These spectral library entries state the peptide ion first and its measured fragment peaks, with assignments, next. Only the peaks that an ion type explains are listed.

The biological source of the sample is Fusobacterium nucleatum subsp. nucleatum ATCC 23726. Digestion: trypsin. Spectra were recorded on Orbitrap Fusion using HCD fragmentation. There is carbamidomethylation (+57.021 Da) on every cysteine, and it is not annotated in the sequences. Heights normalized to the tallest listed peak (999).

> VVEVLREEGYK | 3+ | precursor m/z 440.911
  129.102(999) "y1-H2O"
  130.087(873) "y1-NH3"
  136.076(878) "imm(Y)"
  147.113(959) "y1"
  171.150(981) "a2"
  199.145(184) "b2"
  310.177(141) "y2"
  328.187(85) "b3"
  367.199(160) "y3"
  497.274(98) "y8²⁺"
  498.305(116) "internal-EVLR"
  552.789(73) "y9-H2O²⁺"
  561.795(199) "y9²⁺"
  611.329(74) "y10²⁺"
  781.386(86) "y6"
  877.445(77) "y7-NH3"
  894.470(239) "y7"
  993.534(169) "y8"
  1122.580(113) "y9"
Assignment confidence: 99%

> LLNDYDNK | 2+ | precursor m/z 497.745
  129.102(814) "y1-H2O"
  130.086(144) "y1-NH3"
  136.076(220) "imm(Y)"
  147.113(216) "y1"
  199.181(999) "a2"
  227.176(153) "b2"
  244.129(139) "y2-NH3"
  261.156(530) "y2"
  343.161(85) "internal-LND"
  359.157(76) "y3-NH3"
  376.183(237) "y3"
  393.141(165) "internal-NDY"
  394.125(77) "internal-DYD"
  489.236(80) "precursor-NH3²⁺"
  508.167(93) "internal-NDYD"
  539.246(262) "y4"
  654.274(114) "y5"
  751.290(125) "y6-NH3"
  768.316(376) "y6"
  881.400(135) "y7"
Assignment confidence: 99%

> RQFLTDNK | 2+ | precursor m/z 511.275
  112.087(46) "imm(R-NH3)"
  129.102(999) "y1-H2O"
  130.086(262) "y1-NH3"
  147.113(343) "y1"
  244.130(220) "y2-NH3"
  261.156(465) "y2"
  268.141(79) "b2-NH3"
  285.167(108) "b2"
  404.242(118) "a3"
  415.210(47) "b3-NH3"
  432.237(215) "b3"
  502.764(85) "precursor-NH3²⁺"
  517.326(257) "a4"
  545.323(216) "b4"
  618.378(140) "a5"
  628.359(90) "b5-H2O"
  646.370(143) "b5"
  744.372(202) "b6-NH3"
  761.397(972) "b6"
  858.413(57) "b7-NH3"
  875.441(164) "b7"
Assignment confidence: 99%

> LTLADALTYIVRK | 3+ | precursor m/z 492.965
  129.102(49) "y1-H2O"
  136.076(198) "imm(Y)"
  147.113(42) "y1"
  157.134(216) "internal-LA-CO"
  159.077(63) "internal-AD-CO"
  185.129(154) "internal-LA"
  187.072(161) "internal-AD"
  187.144(999) "a2"
  197.129(236) "b2-H2O"
  215.139(387) "b2"
  237.124(76) "internal-TY-CO"
  258.109(246) "internal-ADA"
  265.119(56) "internal-TY"
  268.166(61) "internal-TLA-H2O"
  286.175(44) "internal-TLA"
  286.190(39) "y2-NH3"
  300.156(378) "internal-LAD"
  303.215(123) "y2"
  310.213(76) "b3-H2O"
  371.193(88) "internal-LADA"
  378.202(36) "internal-LTY"
  385.257(85) "y3-NH3"
  390.243(66) "y6²⁺"
  401.204(83) "internal-TLAD"
  402.283(198) "y3"
  446.786(55) "y7²⁺"
  473.298(41) "y8-H2O²⁺"
  515.367(360) "y4"
  539.817(36) "y9²⁺"
  566.330(44) "y10-H2O²⁺"
  567.316(69) "b6-H2O"
  661.402(36) "y5-NH3"
  678.431(541) "y5"
  762.453(59) "y6-NH3"
  779.479(913) "y6"
  892.562(321) "y7"
  963.600(272) "y8"
  1060.623(37) "y9-H2O"
  1078.625(356) "y9"
  1149.662(366) "y10"
Assignment confidence: 99%

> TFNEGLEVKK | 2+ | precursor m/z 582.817
  120.081(158) "imm(F)"
  129.102(227) "y1-H2O"
  130.086(70) "y1-NH3"
  147.113(127) "y1"
  221.129(999) "a2"
  249.124(124) "b2"
  257.198(32) "y2-H2O"
  275.208(122) "y2"
  282.145(56) "internal-EGL-H2O"
  300.156(101) "internal-EGL"
  301.115(84) "internal-NEG"
  374.277(92) "y3"
  414.199(41) "internal-NEGL"
  503.320(52) "y4"
  616.405(31) "y5"
  673.426(174) "y6"
  784.458(35) "y7-H2O"
  802.468(104) "y7"
  899.486(81) "y8-NH3"
  916.512(276) "y8"
Assignment confidence: 99%